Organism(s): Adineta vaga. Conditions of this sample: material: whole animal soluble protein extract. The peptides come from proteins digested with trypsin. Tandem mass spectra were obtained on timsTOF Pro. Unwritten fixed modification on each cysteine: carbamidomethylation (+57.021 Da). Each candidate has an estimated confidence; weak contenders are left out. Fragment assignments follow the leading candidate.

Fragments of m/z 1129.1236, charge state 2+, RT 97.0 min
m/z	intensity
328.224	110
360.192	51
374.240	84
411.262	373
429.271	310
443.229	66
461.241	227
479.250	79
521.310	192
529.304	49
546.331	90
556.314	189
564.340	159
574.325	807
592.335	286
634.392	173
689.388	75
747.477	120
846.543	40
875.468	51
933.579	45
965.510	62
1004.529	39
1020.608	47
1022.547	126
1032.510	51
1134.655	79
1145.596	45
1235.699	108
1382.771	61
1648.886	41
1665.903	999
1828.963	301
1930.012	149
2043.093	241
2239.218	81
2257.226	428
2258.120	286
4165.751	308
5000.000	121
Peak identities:
374.24: y3 +LNK
521.31: y4 +F
634.39: y5 +L
747.48: y6 +I
846.54: y7 +V
933.58: y8 +S
1020.61: y9 +S
1134.66: y10 +N
1235.70: y11 +T
1382.77: y12 +F
1665.90: y14 +PW
1828.96: y15 +Y
1930.01: y16 +T
965.51: y16²⁺
2043.09: y17 +I
328.22: b3 +TII
429.27: b4 +T
592.34: b5 +Y
689.39: b6 +P
875.47: b7 +W
1648.89: y14-NH3
411.26: b4-H2O
574.33: b5-H2O
1004.53: b8-H2O
564.34: a5
2257.23: precursor
Rank 1: TIITYPWFTNSSVILFLNK (very strong)
Chemical formula: C110H165N23O28; Theoretical neutral mass: 2256.2194 Da; Backbone bonds with an ion: 15 of 18; Measured neutral mass: 2256.233 Da